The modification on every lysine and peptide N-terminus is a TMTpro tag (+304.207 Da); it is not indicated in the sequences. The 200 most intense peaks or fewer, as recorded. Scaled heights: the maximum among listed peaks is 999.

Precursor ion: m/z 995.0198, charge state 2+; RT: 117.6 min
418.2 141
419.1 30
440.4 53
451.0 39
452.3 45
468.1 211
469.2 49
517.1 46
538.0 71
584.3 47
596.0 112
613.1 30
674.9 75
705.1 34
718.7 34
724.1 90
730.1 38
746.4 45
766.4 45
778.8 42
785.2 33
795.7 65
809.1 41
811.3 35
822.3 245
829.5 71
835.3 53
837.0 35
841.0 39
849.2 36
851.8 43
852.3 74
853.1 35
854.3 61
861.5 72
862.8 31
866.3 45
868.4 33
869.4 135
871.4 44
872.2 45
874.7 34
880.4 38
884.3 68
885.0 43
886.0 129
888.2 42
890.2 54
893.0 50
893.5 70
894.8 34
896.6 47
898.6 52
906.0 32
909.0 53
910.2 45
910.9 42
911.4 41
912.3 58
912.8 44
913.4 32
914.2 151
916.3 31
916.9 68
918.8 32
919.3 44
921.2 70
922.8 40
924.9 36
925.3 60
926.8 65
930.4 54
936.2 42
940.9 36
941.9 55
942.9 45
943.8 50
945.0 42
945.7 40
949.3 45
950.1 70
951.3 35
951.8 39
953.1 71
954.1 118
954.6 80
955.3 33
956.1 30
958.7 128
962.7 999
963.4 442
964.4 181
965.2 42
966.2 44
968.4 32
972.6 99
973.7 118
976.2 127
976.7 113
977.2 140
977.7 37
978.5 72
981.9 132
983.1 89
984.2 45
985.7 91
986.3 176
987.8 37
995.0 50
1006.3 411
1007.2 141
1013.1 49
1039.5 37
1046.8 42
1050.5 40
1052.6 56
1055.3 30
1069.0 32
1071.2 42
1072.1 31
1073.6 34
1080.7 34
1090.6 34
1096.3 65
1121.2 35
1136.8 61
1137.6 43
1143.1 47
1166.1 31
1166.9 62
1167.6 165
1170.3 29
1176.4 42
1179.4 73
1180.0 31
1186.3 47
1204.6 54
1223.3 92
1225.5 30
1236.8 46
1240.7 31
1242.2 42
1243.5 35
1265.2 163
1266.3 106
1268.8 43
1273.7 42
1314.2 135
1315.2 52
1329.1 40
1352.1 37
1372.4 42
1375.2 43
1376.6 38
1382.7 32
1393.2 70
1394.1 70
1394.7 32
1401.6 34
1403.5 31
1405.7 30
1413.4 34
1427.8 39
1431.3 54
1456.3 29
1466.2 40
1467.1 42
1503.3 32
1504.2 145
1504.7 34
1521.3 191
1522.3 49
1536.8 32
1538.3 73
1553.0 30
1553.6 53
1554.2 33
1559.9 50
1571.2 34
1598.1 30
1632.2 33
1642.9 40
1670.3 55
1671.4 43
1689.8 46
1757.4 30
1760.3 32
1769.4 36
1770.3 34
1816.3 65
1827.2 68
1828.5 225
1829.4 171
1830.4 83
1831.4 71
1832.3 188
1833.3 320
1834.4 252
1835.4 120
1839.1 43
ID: YQQSGDLAFGTVVSGR (99%)
Chemical formula: C81[13C]7H138N22[15N]2O28
Precursor error: -1.9 ppm
Observed mass: 1988.025 Da
Order not fixed by the main ion series: F9-T11, V13-R16
Fragment ions:
mz,ion
418.2,y4
419.1,y4 13C
468.1,b1
469.2,b1 13C
517.1,y5
596.0,b2
724.1,b3
811.3,b4
822.3,y8
868.4,b5
966.2,b6-NH3
985.7,precursor-H2O++
1006.3,y10
1007.2,y10 13C
1096.3,b7
1167.6,b8
1553.6,b12-H2O

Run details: The sample is from Bacillus phage SPO1. Proteins were digested with trypsin. Fragmentation by CID; spectra measured on Orbitrap Eclipse. Fragments were measured at unit resolution, so match them within 0.5 m/z.